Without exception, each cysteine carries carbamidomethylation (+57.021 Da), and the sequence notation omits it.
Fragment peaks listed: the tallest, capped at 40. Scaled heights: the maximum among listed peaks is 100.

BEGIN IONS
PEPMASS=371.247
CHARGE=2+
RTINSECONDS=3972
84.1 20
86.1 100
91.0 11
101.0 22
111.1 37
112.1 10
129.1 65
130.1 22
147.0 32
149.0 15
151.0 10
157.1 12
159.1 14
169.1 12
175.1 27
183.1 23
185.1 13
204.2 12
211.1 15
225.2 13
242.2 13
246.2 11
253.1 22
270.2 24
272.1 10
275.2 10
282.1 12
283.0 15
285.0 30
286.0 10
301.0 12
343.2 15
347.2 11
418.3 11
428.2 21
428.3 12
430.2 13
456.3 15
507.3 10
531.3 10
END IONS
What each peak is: 147.0 -> y1+ +K, 347.2 -> y3+ +SL, 418.3 -> y4+ +A, 531.3 -> y5+ +L, 211.1 -> b2+ +IP, 129.1 -> y1-H2O+, 242.2 -> y2-H2O+, 183.1 -> a2+
Peptide candidates:
* IPLASLK [95%]
Modified residues: none
Elemental formula: C35H64N8O9
Explained intensity: 23%
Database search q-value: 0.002
Source protein: Alpha-D-glucose 1-phosphate phosphatase YihX (yihX, P0A8Y3)
Residues: 29-35

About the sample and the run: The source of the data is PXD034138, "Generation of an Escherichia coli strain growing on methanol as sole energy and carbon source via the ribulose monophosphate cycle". Origin (species): Escherichia coli. The sample: material: cells. For digestion, trypsin was used. The instrument was Orbitrap Fusion Lumos. Low-resolution MS/MS; allow 0.5 m/z on fragment masses.